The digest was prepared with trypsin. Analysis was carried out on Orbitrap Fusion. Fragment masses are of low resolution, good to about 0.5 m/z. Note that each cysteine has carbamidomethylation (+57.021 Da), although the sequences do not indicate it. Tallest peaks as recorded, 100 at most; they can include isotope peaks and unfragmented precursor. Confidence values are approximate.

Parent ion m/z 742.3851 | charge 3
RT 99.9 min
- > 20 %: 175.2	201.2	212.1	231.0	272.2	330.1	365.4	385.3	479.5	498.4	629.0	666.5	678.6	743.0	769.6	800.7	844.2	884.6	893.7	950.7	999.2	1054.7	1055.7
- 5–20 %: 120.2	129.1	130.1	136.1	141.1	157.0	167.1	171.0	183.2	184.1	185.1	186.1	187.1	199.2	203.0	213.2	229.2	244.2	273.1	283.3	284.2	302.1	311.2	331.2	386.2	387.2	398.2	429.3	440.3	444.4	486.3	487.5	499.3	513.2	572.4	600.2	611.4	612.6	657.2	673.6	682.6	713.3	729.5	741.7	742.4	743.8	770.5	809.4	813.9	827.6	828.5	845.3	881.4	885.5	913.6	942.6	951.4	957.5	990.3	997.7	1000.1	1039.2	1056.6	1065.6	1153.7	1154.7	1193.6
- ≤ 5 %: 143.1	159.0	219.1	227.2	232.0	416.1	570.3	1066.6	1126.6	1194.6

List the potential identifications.
DIPNVSDEVLADLDERGIVR (confidence 0.99)

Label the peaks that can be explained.
844.2 [y15 2+] | 999.2 [y18 2+] | 893.7 [y16 2+] | 201.2 [a2] | 950.7 [y17 2+] | 800.7 [y14 2+] | 884.6 [y16-H2O 2+] | 479.5 [y8 2+] | 365.4 [y6 2+] | 629.0 [y11 2+] | 175.2 [y1] | 666.5 [y18 3+] | 678.6 [y12 2+] | 1153.7 [b11] | 729.5 [y6] | 600.2 [y5] | 1154.7 [b11 isotope] | 157.0 [y1-H2O] | 572.4 [y10 2+] | 713.3 [a7] | 682.6 [b13-H2O 2+] | 387.2 [y3] | 957.5 [y8] | 444.4 [y4] | 229.2 [b2] | 440.3 [b4]

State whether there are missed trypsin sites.
1 found, after R16.

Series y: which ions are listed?
y1, y3, y4, y5, y6, y8, y10, y11, y12, y14, y15, y16, y17 and y18.

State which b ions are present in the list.
b2, b4 and b11.

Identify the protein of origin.
DNA-directed RNA polymerase subunit beta (rpoB, P60281), residues 763 to 782.